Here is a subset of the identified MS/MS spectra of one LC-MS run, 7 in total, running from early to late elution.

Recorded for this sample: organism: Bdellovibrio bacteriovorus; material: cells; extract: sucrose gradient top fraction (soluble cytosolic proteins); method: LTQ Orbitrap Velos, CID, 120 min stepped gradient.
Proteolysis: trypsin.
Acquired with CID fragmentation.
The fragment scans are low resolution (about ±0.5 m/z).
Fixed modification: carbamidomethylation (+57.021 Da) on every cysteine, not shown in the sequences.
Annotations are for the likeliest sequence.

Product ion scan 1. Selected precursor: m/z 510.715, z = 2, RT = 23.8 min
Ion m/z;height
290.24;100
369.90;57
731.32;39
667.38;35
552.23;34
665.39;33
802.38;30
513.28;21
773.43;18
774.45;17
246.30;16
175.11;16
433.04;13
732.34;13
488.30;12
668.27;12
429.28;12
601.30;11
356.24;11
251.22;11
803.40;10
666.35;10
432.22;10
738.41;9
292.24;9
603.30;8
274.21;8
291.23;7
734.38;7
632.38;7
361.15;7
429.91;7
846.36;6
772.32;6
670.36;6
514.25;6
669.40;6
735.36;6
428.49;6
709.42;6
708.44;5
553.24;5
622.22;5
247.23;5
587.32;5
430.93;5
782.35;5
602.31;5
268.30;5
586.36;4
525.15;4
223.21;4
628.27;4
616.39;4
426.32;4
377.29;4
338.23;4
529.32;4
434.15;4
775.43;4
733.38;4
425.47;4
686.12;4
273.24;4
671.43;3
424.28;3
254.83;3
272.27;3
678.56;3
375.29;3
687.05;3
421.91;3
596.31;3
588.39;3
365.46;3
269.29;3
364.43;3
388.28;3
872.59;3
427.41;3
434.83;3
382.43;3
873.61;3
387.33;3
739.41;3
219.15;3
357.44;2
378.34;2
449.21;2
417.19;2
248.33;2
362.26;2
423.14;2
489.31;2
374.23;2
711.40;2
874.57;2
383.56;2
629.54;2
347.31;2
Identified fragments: y1+ +R 175.11 | y2+ +D 290.24 | y4+ +M[Oxidation]D 552.23 | y5+ +L 665.39 | y6+ +H 802.38 | b2+ +AM[Oxidation] 219.15 | b3+ +H 356.24 | b5+ +LM[Oxidation] 616.39 | b6+ +D 731.32 | b7+ +D 846.36 | b3-H2O+ 338.23 | b3+ isotope 357.44 | y4+ isotope 553.24 | y5+ isotope 666.35 | b6+ isotope 732.34 | y6+ isotope 803.40
Plausible peptides:
- AM[Oxidation]HLM[Oxidation]DDR (0.98)
Backbone bonds with an ion: 6 of 7; Precursor neutral mass: 1019.415 Da

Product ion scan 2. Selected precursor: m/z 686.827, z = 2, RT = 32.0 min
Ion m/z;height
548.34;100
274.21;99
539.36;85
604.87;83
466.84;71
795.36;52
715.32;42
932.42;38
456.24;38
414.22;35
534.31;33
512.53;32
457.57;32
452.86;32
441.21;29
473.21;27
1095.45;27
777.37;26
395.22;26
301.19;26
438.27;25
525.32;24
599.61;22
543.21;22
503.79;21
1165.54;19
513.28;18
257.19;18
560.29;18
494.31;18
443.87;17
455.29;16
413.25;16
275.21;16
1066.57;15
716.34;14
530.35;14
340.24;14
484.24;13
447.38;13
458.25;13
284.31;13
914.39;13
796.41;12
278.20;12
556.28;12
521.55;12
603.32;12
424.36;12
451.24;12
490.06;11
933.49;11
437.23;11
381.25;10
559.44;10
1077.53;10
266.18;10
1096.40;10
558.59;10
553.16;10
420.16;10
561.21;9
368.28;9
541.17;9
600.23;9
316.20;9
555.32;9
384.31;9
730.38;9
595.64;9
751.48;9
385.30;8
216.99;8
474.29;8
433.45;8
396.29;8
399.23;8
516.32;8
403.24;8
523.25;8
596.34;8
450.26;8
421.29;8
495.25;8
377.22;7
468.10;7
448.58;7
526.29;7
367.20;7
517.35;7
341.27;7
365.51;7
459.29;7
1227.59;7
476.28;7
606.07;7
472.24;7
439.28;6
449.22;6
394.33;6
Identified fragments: y2+ +MK 278.20 | y3+ +Y 441.21 | y5+ +HH 715.32 | b3+ +SDA 274.21 | b5+ +LR 543.21 | b7+ +DH 795.36 | b8+ +H 932.42 | b8++ 466.84 | b9+ +Y 1095.45 | b9++ 548.34 | y4-H2O+ 560.29 | b5-H2O+ 525.32 | b7-H2O+ 777.37 | b8-H2O+ 914.39 | b9-H2O+ 1077.53 | y5+ isotope 716.34 | b7+ isotope 796.41 | b8+ isotope 933.49 | b9+ isotope 1096.40
Plausible peptides:
- SDALRDHHYMK (0.98)
Backbone bonds with an ion: 6 of 10; Precursor neutral mass: 1371.639 Da

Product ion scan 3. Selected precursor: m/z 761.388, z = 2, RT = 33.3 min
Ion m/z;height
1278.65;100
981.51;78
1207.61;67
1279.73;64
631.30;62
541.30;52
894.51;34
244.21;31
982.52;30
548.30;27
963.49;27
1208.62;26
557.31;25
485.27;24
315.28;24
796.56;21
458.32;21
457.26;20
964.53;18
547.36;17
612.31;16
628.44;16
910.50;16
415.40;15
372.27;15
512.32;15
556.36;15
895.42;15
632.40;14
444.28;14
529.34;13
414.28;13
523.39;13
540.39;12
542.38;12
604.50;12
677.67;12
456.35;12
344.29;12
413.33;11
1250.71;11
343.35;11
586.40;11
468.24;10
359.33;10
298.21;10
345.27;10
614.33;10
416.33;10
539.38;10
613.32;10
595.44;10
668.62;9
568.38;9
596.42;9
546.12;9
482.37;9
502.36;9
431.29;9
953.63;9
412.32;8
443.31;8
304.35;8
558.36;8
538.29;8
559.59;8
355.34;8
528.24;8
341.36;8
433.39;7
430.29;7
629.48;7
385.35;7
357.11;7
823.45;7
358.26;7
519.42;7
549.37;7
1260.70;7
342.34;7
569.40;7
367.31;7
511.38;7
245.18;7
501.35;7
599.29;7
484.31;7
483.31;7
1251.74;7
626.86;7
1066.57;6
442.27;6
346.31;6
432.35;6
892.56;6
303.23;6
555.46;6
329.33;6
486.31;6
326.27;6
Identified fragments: y2+ +PK 244.21 | y3+ +A 315.28 | y4+ +E 444.28 | y5+ +P 541.30 | y6+ +S 628.44 | y8+ +PA 796.56 | y9+ +N 910.50 | y10+ +R 1066.57 | y12++ +GE 626.86 | b5+ 456.35 | b6+ +R 612.31 | b8+ +NP 823.45 | b9+ +A 894.51 | b10+ +S 981.51 | b12+ +PE 1207.61 | b13+ +A 1278.65 | y3-NH3+ 298.21 | y9-H2O+ 892.56 | b10-H2O+ 963.49 | b13-H2O+ 1260.70 | y5+ isotope 542.38 | y6+ isotope 629.48 | b9+ isotope 895.42 | b10+ isotope 982.52 | b12+ isotope 1208.62 | b13+ isotope 1279.73
Plausible peptides:
- APTGERNPASPEAPK (0.99)
Backbone bonds with an ion: 10 of 14; Precursor neutral mass: 1520.761 Da

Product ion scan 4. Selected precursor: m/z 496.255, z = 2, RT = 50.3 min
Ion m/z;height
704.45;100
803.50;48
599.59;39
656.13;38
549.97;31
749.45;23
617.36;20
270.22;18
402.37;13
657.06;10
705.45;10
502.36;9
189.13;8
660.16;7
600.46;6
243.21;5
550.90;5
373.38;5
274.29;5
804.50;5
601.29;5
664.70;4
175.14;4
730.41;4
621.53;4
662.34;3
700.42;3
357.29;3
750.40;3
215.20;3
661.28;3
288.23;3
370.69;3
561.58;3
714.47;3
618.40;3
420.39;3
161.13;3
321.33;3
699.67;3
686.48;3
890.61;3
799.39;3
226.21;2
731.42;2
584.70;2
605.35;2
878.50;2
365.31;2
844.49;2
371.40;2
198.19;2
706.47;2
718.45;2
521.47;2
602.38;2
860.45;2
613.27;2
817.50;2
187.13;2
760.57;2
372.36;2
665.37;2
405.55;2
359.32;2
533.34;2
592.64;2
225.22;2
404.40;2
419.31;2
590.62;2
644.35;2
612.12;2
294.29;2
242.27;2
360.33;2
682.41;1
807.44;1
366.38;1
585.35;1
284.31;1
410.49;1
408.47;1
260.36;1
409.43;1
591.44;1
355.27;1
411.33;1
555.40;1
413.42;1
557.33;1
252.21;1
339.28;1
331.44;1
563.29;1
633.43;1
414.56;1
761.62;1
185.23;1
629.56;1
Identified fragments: y1+ +R 175.14 | y2+ +V 274.29 | y3+ +V 373.38 | y4+ +E 502.36 | y5+ +D 617.36 | y6+ +S 704.45 | y7+ +V 803.50 | y7++ 402.37 | y8+ +S 890.61 | b2+ +TS 189.13 | b3+ +V 288.23 | b7+ 718.45 | y6-H2O+ 686.48 | b3-H2O+ 270.22 | b4-H2O+ 357.29 | b7-H2O+ 700.42 | b8-H2O+ 799.39 | a2+ 161.13 | y5+ isotope 618.40 | y6+ isotope 705.45 | y7+ isotope 804.50
Plausible peptides:
- TSVSDEVVR (0.99)
Backbone bonds with an ion: 8 of 8; Precursor neutral mass: 990.495 Da

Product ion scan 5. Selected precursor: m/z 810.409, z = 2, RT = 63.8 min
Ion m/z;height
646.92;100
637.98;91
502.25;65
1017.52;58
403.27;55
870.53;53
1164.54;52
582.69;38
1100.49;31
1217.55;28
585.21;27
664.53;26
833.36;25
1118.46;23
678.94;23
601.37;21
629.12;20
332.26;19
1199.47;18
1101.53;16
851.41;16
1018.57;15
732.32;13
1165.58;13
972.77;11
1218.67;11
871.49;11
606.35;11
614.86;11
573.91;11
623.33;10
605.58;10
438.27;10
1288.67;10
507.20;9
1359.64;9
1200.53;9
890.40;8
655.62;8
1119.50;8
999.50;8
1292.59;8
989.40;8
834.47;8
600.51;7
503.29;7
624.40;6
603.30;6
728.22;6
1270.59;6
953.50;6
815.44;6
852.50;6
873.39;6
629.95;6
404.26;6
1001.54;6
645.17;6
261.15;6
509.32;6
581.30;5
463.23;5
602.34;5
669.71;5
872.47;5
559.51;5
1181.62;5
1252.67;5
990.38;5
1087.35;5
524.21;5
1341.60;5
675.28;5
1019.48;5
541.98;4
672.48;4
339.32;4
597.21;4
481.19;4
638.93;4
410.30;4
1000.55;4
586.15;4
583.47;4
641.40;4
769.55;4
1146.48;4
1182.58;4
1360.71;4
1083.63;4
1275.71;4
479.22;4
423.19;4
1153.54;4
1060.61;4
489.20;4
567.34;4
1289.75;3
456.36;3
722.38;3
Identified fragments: y2+ +NK 261.15 | y3+ +A 332.26 | y4+ +A 403.27 | y5+ +V 502.25 | y6+ +V 601.37 | y7+ +A 672.48 | y8+ +P 769.55 | y9+ +T 870.53 | y10+ +M[Oxidation] 1017.52 | y10++ 509.32 | y11+ +M[Oxidation] 1164.54 | y11++ 582.69 | y12+ +Q 1292.59 | y12++ 646.92 | b4+ 456.36 | b5+ +M[Oxidation] 603.30 | b7+ +M[Oxidation]T 851.41 | b9+ +PA 1019.48 | b10+ +V 1118.46 | b11+ +V 1217.55 | b12+ +A 1288.67 | b13+ +A 1359.64 | y10-H2O+ 999.50 | y11-H2O+ 1146.48 | y11-H2O++ 573.91 | y12-H2O++ 637.98 | b4-H2O+ 438.27 | b5-H2O+ 585.21 | b6-H2O+ 732.32 | b7-H2O+ 833.36 | b10-H2O+ 1100.49 | b12-H2O+ 1270.59 | b13-H2O+ 1341.60 | a6+ 722.38 | y4+ isotope 404.26 | y5+ isotope 503.29 | y6+ isotope 602.34 | y9+ isotope 871.49 | y10+ isotope 1018.57 | b10+ isotope 1119.50 | y11+ isotope 1165.58 | b11+ isotope 1218.67 | b12+ isotope 1289.75 | b13+ isotope 1360.71
Plausible peptides:
- EVVQM[Oxidation]M[Oxidation]TPAVVAANK (0.99)
Backbone bonds with an ion: 11 of 14; Precursor neutral mass: 1618.803 Da

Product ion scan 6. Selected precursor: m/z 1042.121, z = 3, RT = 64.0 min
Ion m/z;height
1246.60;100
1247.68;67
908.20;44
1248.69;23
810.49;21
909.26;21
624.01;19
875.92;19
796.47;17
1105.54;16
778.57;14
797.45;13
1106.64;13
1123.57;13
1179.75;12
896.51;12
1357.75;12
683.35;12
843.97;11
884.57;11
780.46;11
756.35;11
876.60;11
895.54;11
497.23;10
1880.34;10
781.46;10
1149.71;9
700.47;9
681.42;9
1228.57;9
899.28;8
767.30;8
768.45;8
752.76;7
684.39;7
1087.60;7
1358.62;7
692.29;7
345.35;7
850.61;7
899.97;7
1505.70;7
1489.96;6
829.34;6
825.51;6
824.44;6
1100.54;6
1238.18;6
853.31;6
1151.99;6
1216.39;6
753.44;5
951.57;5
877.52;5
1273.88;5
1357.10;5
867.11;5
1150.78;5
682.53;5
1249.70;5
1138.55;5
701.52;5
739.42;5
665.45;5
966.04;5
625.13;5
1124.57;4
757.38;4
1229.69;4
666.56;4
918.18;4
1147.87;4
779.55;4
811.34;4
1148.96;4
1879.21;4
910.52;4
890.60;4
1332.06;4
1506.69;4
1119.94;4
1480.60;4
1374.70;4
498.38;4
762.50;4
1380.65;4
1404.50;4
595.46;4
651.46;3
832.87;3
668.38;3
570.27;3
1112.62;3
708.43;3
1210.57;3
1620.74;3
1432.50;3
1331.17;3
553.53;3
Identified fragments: y8+ 850.61 | y9+ +T 951.57 | y11+ +PT 1149.71 | y12+ +P 1246.60 | y12++ 624.01 | y13+ +Q 1374.70 | y14+ +M 1505.70 | y15+ +D 1620.74 | y16++ +M[Oxidation] 884.57 | y22++ 1179.75 | b8+ 767.30 | b9+ +G 824.44 | b12+ +PTT 1123.57 | b14+ +PH 1357.75 | b16++ +M[Oxidation]D 810.49 | b21++ 1087.60 | b24++ +TAE 1238.18 | b25++ +A 1273.88 | b29++ 1489.96 | y12-H2O+ 1228.57 | b6-H2O+ 497.23 | b12-H2O+ 1105.54 | a9+ 796.47 | b6-H2O+ isotope 498.38 | b12-H2O+ isotope 1106.64 | b12+ isotope 1124.57 | y11+ isotope 1150.78 | y12-H2O+ isotope 1229.69 | y12+ isotope 1247.68 | b14+ isotope 1358.62 | y14+ isotope 1506.69
Plausible peptides:
- SAAAVDDHGPTTPHM[Oxidation]DMQPPTTAEASTEDK (0.98)
Backbone bonds with an ion: 14 of 29; Precursor neutral mass: 3123.341 Da

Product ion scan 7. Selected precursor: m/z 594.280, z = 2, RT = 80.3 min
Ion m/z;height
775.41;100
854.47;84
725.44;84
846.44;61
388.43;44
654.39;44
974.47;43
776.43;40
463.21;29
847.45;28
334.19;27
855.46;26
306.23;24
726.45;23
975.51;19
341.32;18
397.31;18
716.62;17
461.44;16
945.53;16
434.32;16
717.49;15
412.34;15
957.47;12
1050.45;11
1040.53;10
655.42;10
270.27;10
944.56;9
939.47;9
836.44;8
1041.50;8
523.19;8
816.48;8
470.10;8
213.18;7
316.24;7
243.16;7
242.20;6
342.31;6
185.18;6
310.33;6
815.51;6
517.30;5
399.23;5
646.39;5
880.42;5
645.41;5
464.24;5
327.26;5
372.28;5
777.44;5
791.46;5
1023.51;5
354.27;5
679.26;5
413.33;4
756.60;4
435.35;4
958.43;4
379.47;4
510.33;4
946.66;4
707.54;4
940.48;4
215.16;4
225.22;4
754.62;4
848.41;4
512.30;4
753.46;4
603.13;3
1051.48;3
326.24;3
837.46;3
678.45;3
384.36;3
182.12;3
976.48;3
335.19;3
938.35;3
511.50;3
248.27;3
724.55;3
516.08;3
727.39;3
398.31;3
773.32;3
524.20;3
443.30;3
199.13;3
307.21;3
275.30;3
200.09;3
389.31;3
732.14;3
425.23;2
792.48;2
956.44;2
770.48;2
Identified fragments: y2+ +YK 310.33 | y3+ +S 397.31 | y4+ +L 510.33 | y6+ +SG 654.39 | y7+ +A 725.44 | y8+ +E 854.47 | y9+ +W 1040.53 | b2+ +M[Oxidation]W 334.19 | b3+ +E 463.21 | b6+ +ASG 678.45 | b7+ +L 791.46 | b9+ +SY 1041.50 | y8-H2O+ 836.44 | b2-H2O+ 316.24 | b7-H2O+ 773.32 | a2+ 306.23 | y3+ isotope 398.31 | b3+ isotope 464.24 | y6+ isotope 655.42 | y7+ isotope 726.45 | b7+ isotope 792.48 | y8+ isotope 855.46
Plausible peptides:
- M[Oxidation]WEASGLSYK (0.90)
Backbone bonds with an ion: 8 of 9; Precursor neutral mass: 1186.545 Da